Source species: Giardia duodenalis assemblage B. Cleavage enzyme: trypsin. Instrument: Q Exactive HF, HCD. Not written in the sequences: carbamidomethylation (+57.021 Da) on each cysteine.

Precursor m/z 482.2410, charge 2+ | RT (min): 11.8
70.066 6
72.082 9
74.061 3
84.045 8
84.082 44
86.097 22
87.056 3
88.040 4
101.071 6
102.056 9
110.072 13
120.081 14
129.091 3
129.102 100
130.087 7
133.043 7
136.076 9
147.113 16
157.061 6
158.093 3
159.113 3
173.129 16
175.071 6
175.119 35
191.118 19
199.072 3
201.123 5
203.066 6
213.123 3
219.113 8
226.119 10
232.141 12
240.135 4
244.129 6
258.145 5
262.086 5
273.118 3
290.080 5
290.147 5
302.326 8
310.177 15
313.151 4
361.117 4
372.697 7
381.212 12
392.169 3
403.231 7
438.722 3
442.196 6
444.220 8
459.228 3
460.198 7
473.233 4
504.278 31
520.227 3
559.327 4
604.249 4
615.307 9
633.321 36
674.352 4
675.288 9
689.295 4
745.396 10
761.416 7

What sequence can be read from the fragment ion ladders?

Precursor m/z = 482.2410, charge = 2+, neutral mass = 962.467 Da.

y ladder, starting at 19.018 for water plus a proton, read from the C-terminus:
y1 175.119: +156.101 = R
y2 290.147: +115.028 = D
y3 403.231: +113.084 = L/I
y4 504.278: +101.047 = T
y5 633.321: +129.043 = E
y6 761.416: +128.095 = K
MH+ - last y ion: 202.06 = possibly A + M, or D + S (order not shown)

These steps get as far as [202.06]KETLDR, leaving the gaps open. L = Leu or Ile.

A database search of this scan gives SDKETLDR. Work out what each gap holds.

202.06 = SD (calculated 202.059)
The peptide's calculated mass is 962.467 Da.

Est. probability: 0.99
Peaks accounted for:
- 84.08: Imm-K-NH3
- 633.32: y5
- 175.12: y1
- 504.28: y4
- 86.10: Imm-L/I
- 381.21: y6^2
- 615.31: y5-H2O
- 102.06: Imm-E
- 84.05: Imm-E-H2O
- 403.23: y3
- 761.42: y6
- 372.70: y6-NH3^2
- 175.07: a2
- 244.13: y4-NH3^2
- 203.07: b2
- 442.20: b4-H2O
- 290.15: y2
- 88.04: Imm-D
- 473.23: p-H2O^2
- 313.15: b3-H2O
- 74.06: Imm-T
- 438.72: y7^2
- 158.09: y1-NH3
- 273.12: y2-NH3